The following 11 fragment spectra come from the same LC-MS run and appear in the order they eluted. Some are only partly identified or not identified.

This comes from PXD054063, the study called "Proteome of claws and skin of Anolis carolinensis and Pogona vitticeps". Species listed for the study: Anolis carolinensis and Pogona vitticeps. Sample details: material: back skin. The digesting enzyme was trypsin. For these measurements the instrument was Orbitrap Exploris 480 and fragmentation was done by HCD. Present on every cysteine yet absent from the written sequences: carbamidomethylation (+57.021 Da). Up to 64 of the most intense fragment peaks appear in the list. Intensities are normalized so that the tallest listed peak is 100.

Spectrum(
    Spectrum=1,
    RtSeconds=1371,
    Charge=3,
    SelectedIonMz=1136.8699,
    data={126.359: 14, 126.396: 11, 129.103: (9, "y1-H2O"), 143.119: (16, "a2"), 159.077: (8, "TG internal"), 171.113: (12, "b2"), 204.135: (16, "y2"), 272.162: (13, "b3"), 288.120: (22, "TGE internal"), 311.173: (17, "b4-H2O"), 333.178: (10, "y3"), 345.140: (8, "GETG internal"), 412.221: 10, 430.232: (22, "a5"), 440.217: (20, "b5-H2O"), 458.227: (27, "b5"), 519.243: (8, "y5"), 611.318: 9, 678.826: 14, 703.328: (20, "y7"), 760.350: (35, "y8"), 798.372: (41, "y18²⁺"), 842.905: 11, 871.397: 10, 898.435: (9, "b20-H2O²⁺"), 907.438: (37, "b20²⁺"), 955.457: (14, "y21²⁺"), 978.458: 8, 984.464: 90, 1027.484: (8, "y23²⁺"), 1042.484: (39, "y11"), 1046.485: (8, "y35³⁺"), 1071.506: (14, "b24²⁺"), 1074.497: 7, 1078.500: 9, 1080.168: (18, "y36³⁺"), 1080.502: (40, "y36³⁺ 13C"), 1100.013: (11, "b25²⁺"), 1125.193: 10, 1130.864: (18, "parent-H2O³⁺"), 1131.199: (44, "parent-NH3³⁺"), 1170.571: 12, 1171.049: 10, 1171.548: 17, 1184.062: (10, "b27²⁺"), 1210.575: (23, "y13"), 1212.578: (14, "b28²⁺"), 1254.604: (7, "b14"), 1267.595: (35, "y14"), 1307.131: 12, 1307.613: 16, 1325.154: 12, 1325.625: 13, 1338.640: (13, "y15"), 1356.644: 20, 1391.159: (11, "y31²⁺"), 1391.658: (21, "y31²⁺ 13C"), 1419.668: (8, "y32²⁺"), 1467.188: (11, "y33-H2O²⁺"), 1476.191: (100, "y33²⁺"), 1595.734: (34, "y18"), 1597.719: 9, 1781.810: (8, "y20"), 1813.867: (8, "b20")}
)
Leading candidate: GLTGEP(ox)GPAGSKGETGSKGEP(ox)GSAGPAGPQGPSGEEGK (more likely than not)

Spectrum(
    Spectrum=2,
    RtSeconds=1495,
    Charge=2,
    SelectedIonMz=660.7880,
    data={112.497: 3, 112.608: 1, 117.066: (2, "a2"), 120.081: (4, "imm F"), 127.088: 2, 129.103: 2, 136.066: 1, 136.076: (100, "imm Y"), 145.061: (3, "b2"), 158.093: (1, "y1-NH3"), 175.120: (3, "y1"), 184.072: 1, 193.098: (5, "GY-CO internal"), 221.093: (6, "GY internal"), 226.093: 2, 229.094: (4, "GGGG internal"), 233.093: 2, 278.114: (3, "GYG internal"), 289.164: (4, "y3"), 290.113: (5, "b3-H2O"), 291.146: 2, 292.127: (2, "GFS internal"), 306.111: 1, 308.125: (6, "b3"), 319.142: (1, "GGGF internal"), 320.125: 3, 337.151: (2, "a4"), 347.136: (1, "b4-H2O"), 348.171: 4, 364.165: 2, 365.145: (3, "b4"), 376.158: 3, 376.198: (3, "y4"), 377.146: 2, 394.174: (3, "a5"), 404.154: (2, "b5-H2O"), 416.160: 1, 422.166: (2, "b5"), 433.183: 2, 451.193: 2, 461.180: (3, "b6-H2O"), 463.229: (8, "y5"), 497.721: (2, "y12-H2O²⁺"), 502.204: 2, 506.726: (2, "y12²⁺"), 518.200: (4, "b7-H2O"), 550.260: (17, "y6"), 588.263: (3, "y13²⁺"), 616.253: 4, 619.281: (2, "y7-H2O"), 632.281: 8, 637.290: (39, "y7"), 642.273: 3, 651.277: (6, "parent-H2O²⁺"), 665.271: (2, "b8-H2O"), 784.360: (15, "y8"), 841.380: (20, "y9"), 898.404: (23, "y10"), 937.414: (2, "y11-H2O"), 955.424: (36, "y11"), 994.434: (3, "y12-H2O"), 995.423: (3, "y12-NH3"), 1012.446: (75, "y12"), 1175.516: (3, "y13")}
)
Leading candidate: SGYGGGGFSSSSGGR selected as M+1 (almost certain)
Modifications: none
Elemental formula: C53H78N18O22
Cleavages seen: 12 of 14
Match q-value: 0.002
From protein: Keratin, type I cytoskeletal 15-like (LOC110074853, A0ABM5GRS4)
Protein's organism: Pogona vitticeps

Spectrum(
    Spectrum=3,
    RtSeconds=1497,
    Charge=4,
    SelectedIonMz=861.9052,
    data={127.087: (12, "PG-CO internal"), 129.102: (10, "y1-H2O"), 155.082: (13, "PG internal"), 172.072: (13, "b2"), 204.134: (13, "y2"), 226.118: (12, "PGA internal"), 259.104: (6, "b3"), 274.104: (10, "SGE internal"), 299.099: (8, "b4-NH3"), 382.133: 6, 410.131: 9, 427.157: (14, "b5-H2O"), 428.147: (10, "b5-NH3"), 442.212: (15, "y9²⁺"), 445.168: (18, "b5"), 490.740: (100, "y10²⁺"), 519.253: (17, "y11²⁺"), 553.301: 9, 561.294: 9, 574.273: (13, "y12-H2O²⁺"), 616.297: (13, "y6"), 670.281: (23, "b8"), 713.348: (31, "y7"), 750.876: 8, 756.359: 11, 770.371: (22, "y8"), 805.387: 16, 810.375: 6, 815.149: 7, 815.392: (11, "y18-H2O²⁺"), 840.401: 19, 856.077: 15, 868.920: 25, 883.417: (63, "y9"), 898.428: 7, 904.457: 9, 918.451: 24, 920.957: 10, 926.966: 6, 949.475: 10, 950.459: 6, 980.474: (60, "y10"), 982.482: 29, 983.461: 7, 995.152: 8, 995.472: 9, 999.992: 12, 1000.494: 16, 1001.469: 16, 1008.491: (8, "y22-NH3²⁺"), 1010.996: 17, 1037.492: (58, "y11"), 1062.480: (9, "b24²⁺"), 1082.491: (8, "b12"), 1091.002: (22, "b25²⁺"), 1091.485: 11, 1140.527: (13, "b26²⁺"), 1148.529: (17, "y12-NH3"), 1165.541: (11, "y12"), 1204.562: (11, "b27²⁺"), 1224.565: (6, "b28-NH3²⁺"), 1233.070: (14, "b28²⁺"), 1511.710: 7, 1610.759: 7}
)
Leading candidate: GNSGEPGAP(ox)GNKGDTGAKGETGPAGVQGPP(ox)GPPGEEGK (less likely)

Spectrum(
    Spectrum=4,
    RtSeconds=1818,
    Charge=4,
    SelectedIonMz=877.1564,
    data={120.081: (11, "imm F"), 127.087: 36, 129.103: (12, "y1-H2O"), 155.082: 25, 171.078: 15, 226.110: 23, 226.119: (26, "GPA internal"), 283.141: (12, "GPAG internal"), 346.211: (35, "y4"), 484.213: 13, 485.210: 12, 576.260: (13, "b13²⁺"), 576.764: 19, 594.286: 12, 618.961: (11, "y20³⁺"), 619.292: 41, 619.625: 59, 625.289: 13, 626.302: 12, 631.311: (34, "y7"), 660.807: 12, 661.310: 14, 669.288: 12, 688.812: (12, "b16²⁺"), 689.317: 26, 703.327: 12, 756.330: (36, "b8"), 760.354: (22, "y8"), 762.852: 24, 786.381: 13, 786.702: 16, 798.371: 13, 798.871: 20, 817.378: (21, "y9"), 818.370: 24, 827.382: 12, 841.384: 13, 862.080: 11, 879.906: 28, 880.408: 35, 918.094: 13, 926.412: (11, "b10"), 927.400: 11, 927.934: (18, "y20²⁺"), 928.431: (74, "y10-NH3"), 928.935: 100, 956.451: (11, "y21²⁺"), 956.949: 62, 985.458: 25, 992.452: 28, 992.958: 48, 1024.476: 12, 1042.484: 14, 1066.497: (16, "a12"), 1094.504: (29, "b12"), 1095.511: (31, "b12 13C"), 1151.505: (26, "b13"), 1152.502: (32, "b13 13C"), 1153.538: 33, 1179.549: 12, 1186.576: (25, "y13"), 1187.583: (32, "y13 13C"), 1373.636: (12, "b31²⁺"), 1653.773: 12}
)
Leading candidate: GAP(ox)GDRGEP(ox)GPAGPAGFAGPP(ox)GTDGQP(ox)GAKGEP(ox)GDAGAK (less likely)

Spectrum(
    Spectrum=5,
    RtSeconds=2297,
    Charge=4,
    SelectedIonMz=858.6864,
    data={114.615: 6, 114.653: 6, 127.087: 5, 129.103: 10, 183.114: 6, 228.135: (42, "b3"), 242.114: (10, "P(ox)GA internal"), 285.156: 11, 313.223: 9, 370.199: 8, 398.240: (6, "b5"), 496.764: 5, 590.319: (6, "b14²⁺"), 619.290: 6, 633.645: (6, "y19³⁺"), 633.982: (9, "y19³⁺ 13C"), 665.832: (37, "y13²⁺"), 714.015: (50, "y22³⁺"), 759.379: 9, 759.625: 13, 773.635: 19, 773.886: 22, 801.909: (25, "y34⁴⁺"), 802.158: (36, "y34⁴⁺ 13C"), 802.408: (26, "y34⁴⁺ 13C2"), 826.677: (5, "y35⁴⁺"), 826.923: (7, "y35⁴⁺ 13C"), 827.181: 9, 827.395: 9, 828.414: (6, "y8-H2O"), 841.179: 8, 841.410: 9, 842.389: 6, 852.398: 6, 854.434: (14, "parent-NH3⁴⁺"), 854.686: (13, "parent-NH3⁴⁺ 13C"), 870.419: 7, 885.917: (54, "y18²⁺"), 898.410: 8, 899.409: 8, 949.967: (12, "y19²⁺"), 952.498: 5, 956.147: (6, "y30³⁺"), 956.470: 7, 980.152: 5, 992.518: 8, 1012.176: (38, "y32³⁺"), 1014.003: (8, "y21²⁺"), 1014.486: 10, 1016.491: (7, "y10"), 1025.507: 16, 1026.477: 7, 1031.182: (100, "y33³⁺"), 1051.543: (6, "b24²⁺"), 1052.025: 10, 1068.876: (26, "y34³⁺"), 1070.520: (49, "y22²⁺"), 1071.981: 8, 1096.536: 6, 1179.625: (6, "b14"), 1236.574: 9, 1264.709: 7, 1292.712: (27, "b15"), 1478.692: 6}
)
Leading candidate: AGVIGPAGNRGATGLP(ox)GAKGPNGDTGRP(ox)GEP(ox)GLMGAR (less likely)

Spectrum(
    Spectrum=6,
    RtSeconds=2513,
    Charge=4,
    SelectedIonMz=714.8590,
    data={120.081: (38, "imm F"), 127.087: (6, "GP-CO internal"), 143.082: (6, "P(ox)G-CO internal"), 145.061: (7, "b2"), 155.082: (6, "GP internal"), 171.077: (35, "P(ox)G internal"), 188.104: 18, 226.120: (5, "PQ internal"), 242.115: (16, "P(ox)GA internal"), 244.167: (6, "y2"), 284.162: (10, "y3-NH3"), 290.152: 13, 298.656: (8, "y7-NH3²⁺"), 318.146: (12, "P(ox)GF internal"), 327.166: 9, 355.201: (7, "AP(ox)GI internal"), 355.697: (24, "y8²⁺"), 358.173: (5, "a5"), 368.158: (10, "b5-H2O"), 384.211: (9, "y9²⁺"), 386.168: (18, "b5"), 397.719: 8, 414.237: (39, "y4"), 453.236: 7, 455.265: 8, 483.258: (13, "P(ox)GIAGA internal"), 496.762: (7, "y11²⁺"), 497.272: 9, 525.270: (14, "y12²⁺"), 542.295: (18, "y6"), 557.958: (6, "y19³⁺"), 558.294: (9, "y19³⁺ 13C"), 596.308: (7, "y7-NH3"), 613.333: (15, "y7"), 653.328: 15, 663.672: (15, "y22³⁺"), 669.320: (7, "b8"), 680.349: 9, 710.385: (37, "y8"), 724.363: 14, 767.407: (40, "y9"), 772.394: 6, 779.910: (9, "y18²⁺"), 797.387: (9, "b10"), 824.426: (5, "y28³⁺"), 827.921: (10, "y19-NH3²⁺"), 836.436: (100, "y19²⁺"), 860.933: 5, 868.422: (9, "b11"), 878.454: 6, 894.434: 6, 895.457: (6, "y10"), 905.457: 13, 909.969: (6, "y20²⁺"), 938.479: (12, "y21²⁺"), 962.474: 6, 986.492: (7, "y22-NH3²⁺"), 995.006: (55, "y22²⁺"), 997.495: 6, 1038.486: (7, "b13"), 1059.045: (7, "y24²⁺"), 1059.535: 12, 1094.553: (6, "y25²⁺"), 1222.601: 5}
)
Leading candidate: GSP(ox)GAP(ox)GIAGAP(ox)GFP(ox)GARGPAGPQGPAGAP(ox)GPK (more likely than not)

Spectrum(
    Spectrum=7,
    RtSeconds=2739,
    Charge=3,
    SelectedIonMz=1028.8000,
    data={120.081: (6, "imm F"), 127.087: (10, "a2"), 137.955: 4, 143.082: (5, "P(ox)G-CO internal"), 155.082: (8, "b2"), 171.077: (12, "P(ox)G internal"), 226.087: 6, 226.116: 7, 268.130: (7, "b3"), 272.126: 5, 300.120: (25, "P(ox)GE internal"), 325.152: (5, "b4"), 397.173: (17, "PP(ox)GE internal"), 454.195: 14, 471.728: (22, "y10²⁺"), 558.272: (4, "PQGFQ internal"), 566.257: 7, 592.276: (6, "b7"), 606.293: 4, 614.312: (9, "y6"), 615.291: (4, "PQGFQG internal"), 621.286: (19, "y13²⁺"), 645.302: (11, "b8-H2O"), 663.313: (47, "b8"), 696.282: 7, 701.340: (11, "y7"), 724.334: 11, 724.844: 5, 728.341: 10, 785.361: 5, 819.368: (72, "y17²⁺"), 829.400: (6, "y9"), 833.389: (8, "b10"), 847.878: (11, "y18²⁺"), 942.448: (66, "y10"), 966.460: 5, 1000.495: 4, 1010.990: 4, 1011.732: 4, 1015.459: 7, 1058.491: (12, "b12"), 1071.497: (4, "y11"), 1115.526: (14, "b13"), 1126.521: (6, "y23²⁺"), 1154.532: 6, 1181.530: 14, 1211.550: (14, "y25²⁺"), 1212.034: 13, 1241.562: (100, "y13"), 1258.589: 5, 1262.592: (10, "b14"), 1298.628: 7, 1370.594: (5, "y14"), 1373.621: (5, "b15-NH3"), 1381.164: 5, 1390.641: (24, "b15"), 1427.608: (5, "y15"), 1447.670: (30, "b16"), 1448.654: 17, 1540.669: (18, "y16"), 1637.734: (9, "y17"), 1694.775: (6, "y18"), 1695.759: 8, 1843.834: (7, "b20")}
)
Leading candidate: GPP(ox)GPP(ox)GAP(ox)GPQGFQGPP(ox)GEP(ox)GEP(ox)GASGPMGPR (more likely than not) / GP(ox)PGPP(ox)GAP(ox)GPQGFQGPP(ox)GEP(ox)GEP(ox)GASGPMGPR (less likely)
The site of the modification is ambiguous.

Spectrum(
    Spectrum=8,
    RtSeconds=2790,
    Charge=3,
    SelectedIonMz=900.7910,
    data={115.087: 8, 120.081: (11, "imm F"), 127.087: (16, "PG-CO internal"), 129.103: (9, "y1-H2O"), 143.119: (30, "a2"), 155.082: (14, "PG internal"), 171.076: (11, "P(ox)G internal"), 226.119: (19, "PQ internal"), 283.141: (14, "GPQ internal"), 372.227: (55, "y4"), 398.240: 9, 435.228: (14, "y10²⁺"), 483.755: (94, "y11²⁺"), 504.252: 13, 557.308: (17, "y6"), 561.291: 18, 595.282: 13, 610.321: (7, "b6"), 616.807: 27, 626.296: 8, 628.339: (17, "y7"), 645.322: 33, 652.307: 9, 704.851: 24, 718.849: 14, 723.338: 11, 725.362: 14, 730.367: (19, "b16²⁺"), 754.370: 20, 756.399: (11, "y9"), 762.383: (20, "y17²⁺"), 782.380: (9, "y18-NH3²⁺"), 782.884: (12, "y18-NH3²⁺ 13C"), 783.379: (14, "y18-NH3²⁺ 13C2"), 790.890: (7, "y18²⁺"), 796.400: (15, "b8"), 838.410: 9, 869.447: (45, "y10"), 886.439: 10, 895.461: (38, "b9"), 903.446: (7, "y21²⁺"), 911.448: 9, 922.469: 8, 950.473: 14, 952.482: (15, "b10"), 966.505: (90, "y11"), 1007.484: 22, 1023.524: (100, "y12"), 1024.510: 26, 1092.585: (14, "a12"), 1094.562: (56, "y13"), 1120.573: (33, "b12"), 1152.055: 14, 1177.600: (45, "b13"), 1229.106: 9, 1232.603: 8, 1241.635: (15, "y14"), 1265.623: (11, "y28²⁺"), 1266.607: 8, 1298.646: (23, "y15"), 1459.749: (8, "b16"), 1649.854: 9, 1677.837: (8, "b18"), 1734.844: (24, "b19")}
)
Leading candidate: GIPGERGEVGPAGPQGFAGPP(ox)GAAGQPGAK (highly likely)
Modifications: oxidation on P21
Elemental formula: C117H182N36O38
Cleavages seen: 17 of 29
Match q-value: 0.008
From protein: Collagen alpha-2(I) chain (COL1A2, A0ABM5GML4)
Protein's organism: Pogona vitticeps

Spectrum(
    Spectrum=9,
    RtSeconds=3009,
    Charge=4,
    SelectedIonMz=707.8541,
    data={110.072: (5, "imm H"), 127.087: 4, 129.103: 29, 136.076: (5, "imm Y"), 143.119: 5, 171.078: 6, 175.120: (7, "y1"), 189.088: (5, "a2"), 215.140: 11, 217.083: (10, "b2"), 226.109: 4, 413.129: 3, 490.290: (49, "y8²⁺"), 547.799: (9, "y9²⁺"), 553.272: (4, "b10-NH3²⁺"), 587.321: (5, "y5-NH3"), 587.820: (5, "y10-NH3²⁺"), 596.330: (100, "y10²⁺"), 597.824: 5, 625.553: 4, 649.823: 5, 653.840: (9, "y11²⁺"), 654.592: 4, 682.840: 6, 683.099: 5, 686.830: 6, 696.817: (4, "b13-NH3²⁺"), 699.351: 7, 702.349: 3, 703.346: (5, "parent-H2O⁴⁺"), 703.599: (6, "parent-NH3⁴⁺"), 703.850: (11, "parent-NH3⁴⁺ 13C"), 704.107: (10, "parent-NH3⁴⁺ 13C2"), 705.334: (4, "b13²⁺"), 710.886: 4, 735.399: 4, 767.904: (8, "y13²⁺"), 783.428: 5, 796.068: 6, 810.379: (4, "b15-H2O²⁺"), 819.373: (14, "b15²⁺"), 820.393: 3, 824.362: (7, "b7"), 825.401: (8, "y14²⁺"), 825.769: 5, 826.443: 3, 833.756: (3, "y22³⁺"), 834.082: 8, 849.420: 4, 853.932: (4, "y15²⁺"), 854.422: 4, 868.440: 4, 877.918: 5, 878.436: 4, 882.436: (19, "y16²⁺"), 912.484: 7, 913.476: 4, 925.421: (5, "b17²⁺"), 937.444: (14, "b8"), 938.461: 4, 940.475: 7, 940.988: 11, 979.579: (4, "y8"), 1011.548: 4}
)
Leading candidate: TDLNHENLKGGDDLDPN(deam)YVLSSRVR (almost certain)
Modifications: deamidation on N17
Elemental formula: C119H190N36O44
Cleavages seen: 14 of 24
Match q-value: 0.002
From protein: Creatine kinase M-type (CKM, A0A6J0T6F6)
Protein's organism: Pogona vitticeps

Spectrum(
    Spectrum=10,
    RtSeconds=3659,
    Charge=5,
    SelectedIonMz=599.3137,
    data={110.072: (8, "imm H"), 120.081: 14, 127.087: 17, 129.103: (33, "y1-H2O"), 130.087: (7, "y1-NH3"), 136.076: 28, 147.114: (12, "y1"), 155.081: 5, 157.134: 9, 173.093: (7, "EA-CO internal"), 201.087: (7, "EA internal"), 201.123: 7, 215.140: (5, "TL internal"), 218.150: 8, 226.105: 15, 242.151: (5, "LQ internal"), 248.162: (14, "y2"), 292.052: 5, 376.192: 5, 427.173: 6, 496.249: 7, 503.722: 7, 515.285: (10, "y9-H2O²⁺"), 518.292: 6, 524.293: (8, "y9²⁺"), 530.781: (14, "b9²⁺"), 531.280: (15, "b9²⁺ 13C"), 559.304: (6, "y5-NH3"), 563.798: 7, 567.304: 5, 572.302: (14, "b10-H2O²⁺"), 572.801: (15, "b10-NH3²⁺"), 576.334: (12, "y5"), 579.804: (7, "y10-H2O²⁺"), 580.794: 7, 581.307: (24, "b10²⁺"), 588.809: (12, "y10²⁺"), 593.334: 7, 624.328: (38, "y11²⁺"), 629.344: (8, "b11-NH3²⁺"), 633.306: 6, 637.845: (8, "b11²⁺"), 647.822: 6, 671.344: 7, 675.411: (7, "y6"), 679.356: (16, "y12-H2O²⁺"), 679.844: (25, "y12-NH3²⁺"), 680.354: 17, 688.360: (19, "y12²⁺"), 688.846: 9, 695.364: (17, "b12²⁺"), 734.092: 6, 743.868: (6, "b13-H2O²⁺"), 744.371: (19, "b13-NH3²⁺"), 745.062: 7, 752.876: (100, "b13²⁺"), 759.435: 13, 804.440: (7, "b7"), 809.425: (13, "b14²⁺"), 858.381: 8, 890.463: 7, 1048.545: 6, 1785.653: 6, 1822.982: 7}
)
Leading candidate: (+26)-KALQEAHQQTLDDLQAEEDKVNTLTK (about even)

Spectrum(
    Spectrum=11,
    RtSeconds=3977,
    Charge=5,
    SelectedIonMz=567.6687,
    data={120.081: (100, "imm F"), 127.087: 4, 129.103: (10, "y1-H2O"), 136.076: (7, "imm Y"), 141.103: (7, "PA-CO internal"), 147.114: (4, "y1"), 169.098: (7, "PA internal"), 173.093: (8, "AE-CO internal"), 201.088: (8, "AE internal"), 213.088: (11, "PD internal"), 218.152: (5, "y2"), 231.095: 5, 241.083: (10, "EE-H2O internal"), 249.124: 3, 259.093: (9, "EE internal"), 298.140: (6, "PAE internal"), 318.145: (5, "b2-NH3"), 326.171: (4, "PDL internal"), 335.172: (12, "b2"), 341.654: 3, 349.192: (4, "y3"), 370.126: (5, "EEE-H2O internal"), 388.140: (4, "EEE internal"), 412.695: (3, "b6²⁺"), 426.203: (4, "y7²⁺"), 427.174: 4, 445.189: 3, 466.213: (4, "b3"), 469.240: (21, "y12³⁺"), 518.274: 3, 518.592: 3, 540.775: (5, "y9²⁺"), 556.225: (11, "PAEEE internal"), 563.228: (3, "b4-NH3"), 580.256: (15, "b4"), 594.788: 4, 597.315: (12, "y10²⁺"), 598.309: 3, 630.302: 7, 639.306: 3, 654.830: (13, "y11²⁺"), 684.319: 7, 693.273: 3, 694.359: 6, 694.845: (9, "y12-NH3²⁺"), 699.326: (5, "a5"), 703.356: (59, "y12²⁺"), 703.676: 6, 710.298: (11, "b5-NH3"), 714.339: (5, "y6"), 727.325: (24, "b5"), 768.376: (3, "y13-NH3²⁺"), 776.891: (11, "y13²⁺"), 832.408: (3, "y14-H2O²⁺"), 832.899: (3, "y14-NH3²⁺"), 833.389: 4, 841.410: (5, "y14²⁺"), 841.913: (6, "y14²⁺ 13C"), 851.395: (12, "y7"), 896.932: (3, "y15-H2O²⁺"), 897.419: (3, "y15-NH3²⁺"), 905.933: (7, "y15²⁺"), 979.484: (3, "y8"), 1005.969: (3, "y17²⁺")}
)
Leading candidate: YK(carb)MNFPAEEEFPDLTKHNNHMAK (about even) / (carb)-YKMNFPAEEEFPDLTKHNNHMAK (about even)
The site of the modification is ambiguous.
From protein: Creatine kinase M-type (CKM, A0A6J0T6F6)
Protein's organism: Pogona vitticeps